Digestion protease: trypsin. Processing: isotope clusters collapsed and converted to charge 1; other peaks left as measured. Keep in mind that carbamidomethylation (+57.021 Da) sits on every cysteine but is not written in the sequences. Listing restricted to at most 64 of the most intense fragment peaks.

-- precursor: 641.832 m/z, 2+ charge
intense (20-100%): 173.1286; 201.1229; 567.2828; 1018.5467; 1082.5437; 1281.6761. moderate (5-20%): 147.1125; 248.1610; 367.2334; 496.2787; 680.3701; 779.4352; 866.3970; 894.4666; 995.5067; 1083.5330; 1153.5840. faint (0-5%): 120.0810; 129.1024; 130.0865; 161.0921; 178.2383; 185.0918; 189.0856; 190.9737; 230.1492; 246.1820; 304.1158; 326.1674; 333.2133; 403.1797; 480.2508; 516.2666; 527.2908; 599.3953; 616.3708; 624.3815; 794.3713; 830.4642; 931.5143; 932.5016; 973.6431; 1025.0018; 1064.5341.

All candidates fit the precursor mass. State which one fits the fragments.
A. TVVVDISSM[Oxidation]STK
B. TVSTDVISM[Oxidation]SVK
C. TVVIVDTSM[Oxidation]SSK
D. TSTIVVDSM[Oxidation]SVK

Answer: B
Count the b and y ions that match: 4 for A, 11 for B, 3 for C and 6 for D.

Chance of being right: 0.99
Fragment assignments: y(1) (147.1125) | y(2) (246.1820) | y(3) (333.2133) | y(4) (480.2508) | y(5) (567.2828) | y(6) (680.3701) | y(7) (779.4352) | y(8) (894.4666) | y(9) (995.5067) | y(10) (1082.5437) | b(2) (201.1229) | y(1)-H2O (129.1024) | y(1)-NH3 (130.0865) | y(6)-CH4SO (616.3708) | y(8)-CH4SO (830.4642) | y(9)-CH4SO (931.5143) | y(10)-CH4SO (1018.5467) | y(10)-H2O (1064.5341) | a(2) (173.1286) | int ST-CO (161.0921) | int ST (189.0856) | int STD (304.1158)